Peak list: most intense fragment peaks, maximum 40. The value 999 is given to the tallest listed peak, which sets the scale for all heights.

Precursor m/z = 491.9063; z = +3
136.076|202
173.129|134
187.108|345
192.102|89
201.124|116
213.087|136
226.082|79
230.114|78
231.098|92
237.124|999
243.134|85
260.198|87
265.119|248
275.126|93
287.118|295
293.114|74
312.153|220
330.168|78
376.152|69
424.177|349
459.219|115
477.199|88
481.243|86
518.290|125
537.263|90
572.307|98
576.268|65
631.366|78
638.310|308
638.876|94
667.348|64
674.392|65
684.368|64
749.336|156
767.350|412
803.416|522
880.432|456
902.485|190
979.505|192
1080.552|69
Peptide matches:
1. TYETVLETIHHM (confidence 99%)
Theoretical neutral mass: 1472.6970 Da
Precursor error: +0.1 ppm
Explained intensity: 71%
Observed mass: 1472.697 Da
Specificity: one end was not made by the enzyme
Residues whose order the peaks leave open: T1-Y2, H11-M12
Peak identities: [(237.124, "a2"), (880.432, "y7"), (767.350, "y6"), (424.177, "y3"), (638.310, "y5"), (287.118, "y2"), (265.119, "b2"), (312.153, "int. ETV-H2O"), (136.076, "immonium Y"), (979.505, "y8"), (749.336, "y6-H2O"), (213.087, "int. ET-H2O"), (173.129, "int. TV-CO"), (201.124, "int. TV"), (275.126, "int. HH"), (231.098, "int. ET"), (537.263, "y4"), (477.199, "b4-H2O"), (481.243, "int. ETIH"), (243.134, "int. LE"), (330.168, "int. ETV"), (293.114, "int. YE"), (1080.552, "y9"), (376.152, "b3-H2O"), (576.268, "b5-H2O")]

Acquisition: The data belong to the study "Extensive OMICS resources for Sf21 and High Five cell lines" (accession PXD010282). The study covers Spodoptera frugiperda and Trichoplusia ni. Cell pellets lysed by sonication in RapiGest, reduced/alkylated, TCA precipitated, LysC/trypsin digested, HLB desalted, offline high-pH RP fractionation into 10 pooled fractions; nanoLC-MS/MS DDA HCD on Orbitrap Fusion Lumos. Proteins were proteolysed with trypsin. These are deconvoluted peaks, so an ion of higher charge, the precursor included, can appear at its 1+ m/z.